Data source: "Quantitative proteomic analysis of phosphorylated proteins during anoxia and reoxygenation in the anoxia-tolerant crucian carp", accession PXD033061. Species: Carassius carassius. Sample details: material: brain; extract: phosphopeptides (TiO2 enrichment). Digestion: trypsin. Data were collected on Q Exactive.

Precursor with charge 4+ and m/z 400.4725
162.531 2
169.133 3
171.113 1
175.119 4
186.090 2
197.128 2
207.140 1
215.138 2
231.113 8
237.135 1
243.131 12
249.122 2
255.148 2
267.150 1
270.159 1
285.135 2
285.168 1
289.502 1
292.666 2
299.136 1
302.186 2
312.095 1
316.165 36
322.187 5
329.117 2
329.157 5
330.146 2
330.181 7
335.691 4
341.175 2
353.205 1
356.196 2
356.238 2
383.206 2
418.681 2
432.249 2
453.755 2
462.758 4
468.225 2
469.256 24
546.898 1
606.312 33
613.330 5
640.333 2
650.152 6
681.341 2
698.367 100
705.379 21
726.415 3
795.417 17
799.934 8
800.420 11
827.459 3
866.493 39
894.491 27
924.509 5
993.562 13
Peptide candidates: {"RRGDVNPVVHFFR": 0.99}
Modified residues: none | Formula: C72H111N25O17 | Monoisotopic mass: 1597.8590 Da | Error: +1.2 ppm | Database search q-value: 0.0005 | Protein: Myelin basic protein (mbpa, A0A6P6RKG4) | Protein positions: 61-73
Labelled peaks: y1 at 175.12, y2 at 322.19, y3 at 469.26, y4 at 606.31, y5 at 705.38, b4^2+ at 243.13, b5^2+ at 292.67, b6 at 698.37, b7 at 795.42, b8 at 894.49, b9 at 993.56, b3-17 at 353.21, b4-17 at 468.23, b6-17 at 681.34, b6-17^2+ at 341.18, a8 at 866.49, precursor^2+ at 799.93, int. PV-28 at 169.13, int. PV at 197.13, int. VH at 237.14, int. HF at 285.14, int. RGD at 329.16